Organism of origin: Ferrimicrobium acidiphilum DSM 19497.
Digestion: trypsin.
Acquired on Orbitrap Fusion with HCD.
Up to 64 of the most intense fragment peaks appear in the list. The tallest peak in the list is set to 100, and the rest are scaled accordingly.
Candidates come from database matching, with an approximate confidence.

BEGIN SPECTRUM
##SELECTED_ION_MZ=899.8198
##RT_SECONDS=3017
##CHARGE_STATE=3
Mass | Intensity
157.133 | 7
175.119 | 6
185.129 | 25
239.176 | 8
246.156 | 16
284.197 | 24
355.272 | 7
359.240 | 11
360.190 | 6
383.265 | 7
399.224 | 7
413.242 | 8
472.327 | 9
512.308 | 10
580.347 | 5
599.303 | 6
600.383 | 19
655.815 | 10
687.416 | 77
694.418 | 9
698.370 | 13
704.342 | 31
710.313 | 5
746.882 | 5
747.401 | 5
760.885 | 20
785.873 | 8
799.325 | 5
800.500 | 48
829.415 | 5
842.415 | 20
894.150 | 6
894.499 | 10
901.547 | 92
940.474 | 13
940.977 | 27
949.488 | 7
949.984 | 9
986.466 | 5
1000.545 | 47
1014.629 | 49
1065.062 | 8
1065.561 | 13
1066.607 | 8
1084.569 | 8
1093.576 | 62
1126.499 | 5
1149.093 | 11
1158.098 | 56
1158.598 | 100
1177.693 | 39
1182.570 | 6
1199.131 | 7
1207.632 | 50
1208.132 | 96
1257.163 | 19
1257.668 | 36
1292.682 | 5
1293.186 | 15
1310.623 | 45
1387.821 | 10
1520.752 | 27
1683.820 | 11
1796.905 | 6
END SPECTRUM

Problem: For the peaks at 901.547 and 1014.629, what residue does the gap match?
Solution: The peaks are 113.082 apart, matching leucine or isoleucine (L/I) with residue mass 113.084.

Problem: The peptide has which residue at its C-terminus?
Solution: The residue is arginine (R).

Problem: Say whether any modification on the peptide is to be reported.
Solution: No modifications to list.

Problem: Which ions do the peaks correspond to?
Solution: {"y1": 175.119, "y2": 246.156, "y3": 359.240, "y4": 472.327, "y5": 600.383, "y6": 687.416, "y7": 800.500, "y8": 901.547, "y9": 1014.629, "y10": 1177.693, "y12": 1387.821, "y12++": 694.418, "y15++": 894.499, "y17++": 1000.545, "y18++": 1065.062, "y19++": 1093.576, "y20++": 1158.098, "y21++": 1207.632, "y22++": 1257.163, "y23++": 1292.682, "b2": 185.129, "b3": 284.197, "b4": 383.265, "b5": 512.308, "b7": 698.370, "b12": 1310.623, "b12++": 655.815, "b13++": 704.342, "b14": 1520.752, "b14++": 760.885, "b15": 1683.820, "b15++": 842.415, "b16": 1796.905, "b17++": 949.488, "y10-H2O++": 580.347, "y19-H2O++": 1084.569, "y20-H2O++": 1149.093, "b17-H2O++": 940.474, "a2": 157.133, "a4": 355.272, "parent-NH3+++": 894.150, "int(AVVE)": 399.224, "int(PDRDEP)": 710.313, "b17-H2O++ iso1": 940.977, "b17++ iso1": 949.984, "y18++ iso1": 1065.561, "y20++ iso1": 1158.598, "y21++ iso1": 1208.132, "y22++ iso1": 1257.668}

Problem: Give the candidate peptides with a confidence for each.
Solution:
  IAVVEGEPDRDEPIYLTISQLIAR, confident, 99%